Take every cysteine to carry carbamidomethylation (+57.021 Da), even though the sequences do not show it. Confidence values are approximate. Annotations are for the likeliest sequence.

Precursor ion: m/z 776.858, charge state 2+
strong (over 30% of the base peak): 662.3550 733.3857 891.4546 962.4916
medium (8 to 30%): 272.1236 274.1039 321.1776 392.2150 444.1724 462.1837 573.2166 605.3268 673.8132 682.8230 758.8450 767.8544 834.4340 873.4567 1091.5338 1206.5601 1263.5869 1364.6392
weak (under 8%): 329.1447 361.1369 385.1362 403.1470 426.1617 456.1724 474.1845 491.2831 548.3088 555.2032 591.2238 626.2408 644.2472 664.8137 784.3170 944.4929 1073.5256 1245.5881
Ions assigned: 321.1776 is y3, 392.2150 is y4, 491.2831 is y5, 548.3088 is y6, 605.3268 is y7, 662.3550 is y8, 733.3857 is y9, 834.4340 is y10, 891.4546 is y11, 962.4916 is y12, 1091.5338 is y13, 1206.5601 is y14, 1263.5869 is y15, 1364.6392 is y16, 682.8230 is y16 2+, 462.1837 is b5, 591.2238 is b6, 1073.5256 is y13-H2O, 673.8132 is y16-H2O 2+, 272.1236 is b3-H2O, 329.1447 is b4-H2O, 444.1724 is b5-H2O, 573.2166 is b6-H2O, 644.2472 is b7-H2O, 767.8544 is prec-H2O 2+, 274.1039 is int TGD, 361.1369 is int STGD, 403.1470 is int TGDE
Candidates, best first: {"TSTGDEAGTAGGGVASSK": "confident"}
Monoisotopic mass: 1551.7013 Da; Share of listed intensity explained: 88%; Backbone bonds with an ion: 14 of 17; From protein: Uncharacterized protein (MXAN_7133, Q1CWH7); Observed mass: 1551.701 Da

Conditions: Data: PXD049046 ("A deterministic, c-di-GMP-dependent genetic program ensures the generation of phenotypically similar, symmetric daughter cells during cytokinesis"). Biological source: Myxococcus xanthus. Cleaved with trypsin. Acquisition: HCD on Orbitrap Exploris 480.